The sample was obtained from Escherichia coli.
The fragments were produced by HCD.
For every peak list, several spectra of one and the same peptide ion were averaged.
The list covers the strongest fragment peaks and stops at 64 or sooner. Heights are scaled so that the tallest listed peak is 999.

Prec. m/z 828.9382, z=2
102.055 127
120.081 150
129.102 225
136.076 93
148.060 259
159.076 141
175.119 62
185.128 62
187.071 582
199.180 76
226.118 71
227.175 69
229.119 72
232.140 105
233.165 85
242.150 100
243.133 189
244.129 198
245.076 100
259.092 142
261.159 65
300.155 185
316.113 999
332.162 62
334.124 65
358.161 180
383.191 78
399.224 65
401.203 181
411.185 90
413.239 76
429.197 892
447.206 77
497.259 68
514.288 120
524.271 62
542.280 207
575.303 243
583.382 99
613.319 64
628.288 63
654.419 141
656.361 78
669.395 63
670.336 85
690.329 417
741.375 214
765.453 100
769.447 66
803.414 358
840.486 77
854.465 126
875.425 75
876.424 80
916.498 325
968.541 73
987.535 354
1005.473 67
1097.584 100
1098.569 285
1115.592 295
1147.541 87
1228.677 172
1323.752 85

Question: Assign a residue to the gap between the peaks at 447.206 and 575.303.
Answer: A residue mass of 128.095, that of lysine (K), matches the observed gap of 128.097.

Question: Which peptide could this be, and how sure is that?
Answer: ADELIQALIDKIGEE
P(correct): 99%

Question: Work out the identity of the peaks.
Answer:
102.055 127 imm E
120.081 150 none
129.102 225 none
136.076 93 none
148.060 259 y1
159.076 141 a2
175.119 62 none
185.128 62 int AL
187.071 582 b2
199.180 76 int LI-CO
226.118 71 none
227.175 69 int LI
229.119 72 int ID
232.140 105 none
233.165 85 none
242.150 100 int IQ
243.133 189 int EL
244.129 198 int DK
245.076 100 int DE
259.092 142 y2-H2O
261.159 65 none
300.155 185 int IGE
316.113 999 b3
332.162 62 none
334.124 65 y3
358.161 180 int DEL
383.191 78 none
399.224 65 none
401.203 181 a4
411.185 90 b4-H2O
413.239 76 int ALID
429.197 892 b4
447.206 77 y4
497.259 68 none
514.288 120 a5
524.271 62 b5-H2O
542.280 207 b5
575.303 243 y5
583.382 99 none
613.319 64 none
628.288 63 none
654.419 141 none
656.361 78 none
669.395 63 none
670.336 85 b6
690.329 417 y6
741.375 214 b7
765.453 100 none
769.447 66 none
803.414 358 y7
840.486 77 none
854.465 126 b8
875.425 75 none
876.424 80 none
916.498 325 y8
968.541 73 none
987.535 354 y9
1005.473 67 none
1097.584 100 y10-H2O
1098.569 285 y10-NH3
1115.592 295 y10
1147.541 87 none
1228.677 172 y11
1323.752 85 b12

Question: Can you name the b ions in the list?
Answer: b2, b3, b4, b5, b6, b7, b8 and b12.

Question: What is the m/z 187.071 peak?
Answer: m/z 187.071: b2, the first 2 residues (AD), charge 1+.

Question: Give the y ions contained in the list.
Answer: y1, y3, y4, y5, y6, y7, y8, y9, y10 and y11.

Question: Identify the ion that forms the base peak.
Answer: The peak at m/z 316.113 belongs to b3, i.e. the first 3 residues (ADE), charge 1+.